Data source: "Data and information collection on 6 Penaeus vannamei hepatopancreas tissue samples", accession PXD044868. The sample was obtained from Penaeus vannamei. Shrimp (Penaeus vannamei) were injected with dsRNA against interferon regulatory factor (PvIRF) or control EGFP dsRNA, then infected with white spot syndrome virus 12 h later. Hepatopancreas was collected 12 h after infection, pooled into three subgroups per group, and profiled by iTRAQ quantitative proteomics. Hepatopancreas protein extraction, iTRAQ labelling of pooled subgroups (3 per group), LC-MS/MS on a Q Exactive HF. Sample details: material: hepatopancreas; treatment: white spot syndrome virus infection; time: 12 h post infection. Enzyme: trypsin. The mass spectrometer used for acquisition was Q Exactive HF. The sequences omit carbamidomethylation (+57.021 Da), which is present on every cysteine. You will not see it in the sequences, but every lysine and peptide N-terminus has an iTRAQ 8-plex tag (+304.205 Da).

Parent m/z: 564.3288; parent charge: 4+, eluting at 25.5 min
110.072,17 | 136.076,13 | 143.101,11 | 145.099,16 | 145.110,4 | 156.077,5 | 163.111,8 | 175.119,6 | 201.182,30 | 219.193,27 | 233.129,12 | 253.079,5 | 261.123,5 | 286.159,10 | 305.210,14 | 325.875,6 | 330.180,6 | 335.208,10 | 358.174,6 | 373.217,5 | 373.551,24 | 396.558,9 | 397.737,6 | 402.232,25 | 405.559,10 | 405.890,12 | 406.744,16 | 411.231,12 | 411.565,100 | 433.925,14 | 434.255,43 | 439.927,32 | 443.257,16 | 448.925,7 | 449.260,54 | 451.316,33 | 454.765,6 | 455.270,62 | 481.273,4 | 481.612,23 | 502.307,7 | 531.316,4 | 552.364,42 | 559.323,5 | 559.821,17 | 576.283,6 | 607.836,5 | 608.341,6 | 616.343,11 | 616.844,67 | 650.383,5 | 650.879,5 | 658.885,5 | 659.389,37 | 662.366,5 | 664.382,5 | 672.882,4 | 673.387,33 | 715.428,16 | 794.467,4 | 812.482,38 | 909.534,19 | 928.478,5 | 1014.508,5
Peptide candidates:
1. EHKDNLPPYTK (0.99)
Modifications: only the fixed ones
Explained intensity: 65%
Bond coverage: 10 of 10
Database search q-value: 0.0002
Ion assignments:
451.316: y1 +K
552.364: y2 +T
715.428: y3 +Y
812.482: y4 +P
406.744: y4(2+)
909.534: y5 +P
455.270: y5(2+)
434.255: b1 +E
286.159: b2(2+) +H
502.307: b3(2+) +K
335.208: b3(3+)
559.821: b4(2+) +D
373.551: b4(3+)
616.844: b5(2+) +N
411.565: b5(3+)
673.387: b6(2+) +L
449.260: b6(3+)
481.612: b7(3+) +P
794.467: y4-H2O
397.737: y4-H2O(2+)
607.836: b5-H2O(2+)
664.382: b6-H2O(2+)
233.129: int. PY-CO
261.123: int. PY
358.174: int. PPY
110.072: Imm-H
136.076: Imm-Y
305.210: cleaved tag
608.341: b5-H2O(2+) iso1